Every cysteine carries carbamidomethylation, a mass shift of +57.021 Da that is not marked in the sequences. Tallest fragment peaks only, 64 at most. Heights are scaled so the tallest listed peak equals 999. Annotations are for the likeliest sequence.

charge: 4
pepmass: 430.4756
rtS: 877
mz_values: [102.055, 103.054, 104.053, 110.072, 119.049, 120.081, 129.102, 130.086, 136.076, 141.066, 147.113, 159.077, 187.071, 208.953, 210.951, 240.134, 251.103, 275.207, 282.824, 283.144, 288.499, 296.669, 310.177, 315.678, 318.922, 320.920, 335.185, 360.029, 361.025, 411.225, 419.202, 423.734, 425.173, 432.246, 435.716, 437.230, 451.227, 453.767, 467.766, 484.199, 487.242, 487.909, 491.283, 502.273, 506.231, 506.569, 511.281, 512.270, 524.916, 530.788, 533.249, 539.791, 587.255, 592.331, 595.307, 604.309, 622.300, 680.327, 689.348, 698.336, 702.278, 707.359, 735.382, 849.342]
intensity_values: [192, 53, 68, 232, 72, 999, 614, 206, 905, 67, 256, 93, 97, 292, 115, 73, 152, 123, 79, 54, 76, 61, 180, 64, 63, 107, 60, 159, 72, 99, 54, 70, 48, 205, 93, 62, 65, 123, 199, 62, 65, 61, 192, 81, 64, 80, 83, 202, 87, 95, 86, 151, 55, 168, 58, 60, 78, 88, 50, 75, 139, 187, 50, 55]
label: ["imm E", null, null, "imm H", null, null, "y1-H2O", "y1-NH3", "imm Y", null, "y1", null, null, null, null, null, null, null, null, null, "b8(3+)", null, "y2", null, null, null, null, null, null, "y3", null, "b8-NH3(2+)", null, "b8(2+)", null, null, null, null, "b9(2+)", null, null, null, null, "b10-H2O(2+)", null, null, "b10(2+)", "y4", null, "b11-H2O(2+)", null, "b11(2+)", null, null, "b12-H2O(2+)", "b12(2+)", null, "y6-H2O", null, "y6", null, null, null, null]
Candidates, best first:
1. KLGHRGVDASGETTYK, high
PTMs: none | Elemental formula: C73H119N23O25 | Matched intensity: 46% | Backbone bonds with an ion: 8 of 15 | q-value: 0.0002 | Source protein: Phosphatidylinositol 4-phosphate 5-kinase type-1 gamma (PIP5K1C, O60331) | Location: 57-72 | Precursor neutral mass: 1717.873 Da

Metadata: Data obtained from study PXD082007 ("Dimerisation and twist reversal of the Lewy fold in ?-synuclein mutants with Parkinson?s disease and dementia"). Sample: Homo sapiens. Sample conditions: material: brain; extract: sarkosyl-insoluble fraction; clinical group: Parkinson's disease; method: label-free LC-MS/MS, Q Exactive Plus. enzyme=trypsin. Spectra were acquired by HCD fragmentation.